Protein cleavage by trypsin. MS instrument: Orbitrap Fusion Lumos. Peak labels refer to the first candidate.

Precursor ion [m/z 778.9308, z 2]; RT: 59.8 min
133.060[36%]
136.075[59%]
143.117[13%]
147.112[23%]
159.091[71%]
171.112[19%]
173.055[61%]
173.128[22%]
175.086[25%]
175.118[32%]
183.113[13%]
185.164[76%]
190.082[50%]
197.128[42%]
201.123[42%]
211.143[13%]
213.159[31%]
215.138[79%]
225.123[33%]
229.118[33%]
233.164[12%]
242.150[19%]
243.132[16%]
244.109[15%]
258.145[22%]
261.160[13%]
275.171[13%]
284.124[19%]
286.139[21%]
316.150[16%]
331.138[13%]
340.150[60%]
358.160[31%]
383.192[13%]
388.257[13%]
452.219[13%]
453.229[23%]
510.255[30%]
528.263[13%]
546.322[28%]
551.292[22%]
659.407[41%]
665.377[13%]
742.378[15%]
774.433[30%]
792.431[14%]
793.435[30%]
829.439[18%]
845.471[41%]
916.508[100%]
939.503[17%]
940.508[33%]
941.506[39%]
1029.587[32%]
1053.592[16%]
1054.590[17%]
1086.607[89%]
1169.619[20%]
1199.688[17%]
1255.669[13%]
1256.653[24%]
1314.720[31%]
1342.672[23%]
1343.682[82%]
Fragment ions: 143.117 is int(IG-CO), 147.112 is y1, 171.112 is int(IG), 201.123 is int(ID-CO), 215.138 is a2, 225.123 is b2-H2O, 229.118 is int(ID), 242.150 is int(LQ), 243.132 is b2, 258.145 is y2-NH3, 275.171 is y2, 286.139 is int(DIG), 340.150 is b3-H2O, 358.160 is b3, 388.257 is y3, 453.229 is b4-H2O, 510.255 is b5-H2O, 528.263 is b5, 546.322 is y5, 659.407 is y6, 774.433 is y7, 845.471 is y8, 916.508 is y9, 1029.587 is y10, 1086.607 is y11, 1199.688 is y12, 1314.720 is y13
Sequence: EIDIGLAADLGTLQK, confident
PTMs: none | Chemical formula: C68H117N17O24 | Calculated mass: 1555.8457 Da | Precursor mass error: +0.8 ppm | Explained intensity: 47% | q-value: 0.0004 | Residues the ladder does not order: E1-I2, G11-T12